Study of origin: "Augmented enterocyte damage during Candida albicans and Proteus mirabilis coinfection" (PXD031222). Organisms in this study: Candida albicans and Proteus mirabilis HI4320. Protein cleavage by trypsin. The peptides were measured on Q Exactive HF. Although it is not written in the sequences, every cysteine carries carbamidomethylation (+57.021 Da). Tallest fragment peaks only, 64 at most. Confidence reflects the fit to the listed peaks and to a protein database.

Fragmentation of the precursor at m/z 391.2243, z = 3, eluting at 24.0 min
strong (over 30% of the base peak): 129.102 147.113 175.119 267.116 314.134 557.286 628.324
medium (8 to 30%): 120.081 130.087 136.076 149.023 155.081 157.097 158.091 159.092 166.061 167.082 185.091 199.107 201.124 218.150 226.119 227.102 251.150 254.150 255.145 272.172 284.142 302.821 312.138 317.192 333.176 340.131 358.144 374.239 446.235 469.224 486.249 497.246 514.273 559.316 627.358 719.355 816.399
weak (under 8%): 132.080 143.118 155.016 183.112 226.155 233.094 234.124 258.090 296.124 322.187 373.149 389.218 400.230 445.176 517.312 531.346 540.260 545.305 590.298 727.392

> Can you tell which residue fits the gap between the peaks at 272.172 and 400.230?
The spacing of 128.058 matches glutamine (Q), whose residue mass is 128.059.

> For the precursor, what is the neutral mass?
Computed: 1170.651 Da. Method: (m/z − 1.00728) × 3.

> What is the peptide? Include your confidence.
KYPGVLNQPR
Probability: 0.99

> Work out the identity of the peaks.
136.08 immonium Y, 158.09 y1-NH3, 175.12 y1, 255.15 y2-NH3, 272.17 y2, 389.22 b3, 400.23 y3, 497.25 y4-NH3, 514.27 y4, 517.31 a5, 545.31 b5, 627.36 y5
Likely co-fragmented peptide: LDKPCLEAAR, 3+, precursor 391.54. Ions: 317.19 y3, 446.24 y4, 559.32 y5, 719.36 y6, 816.40 y7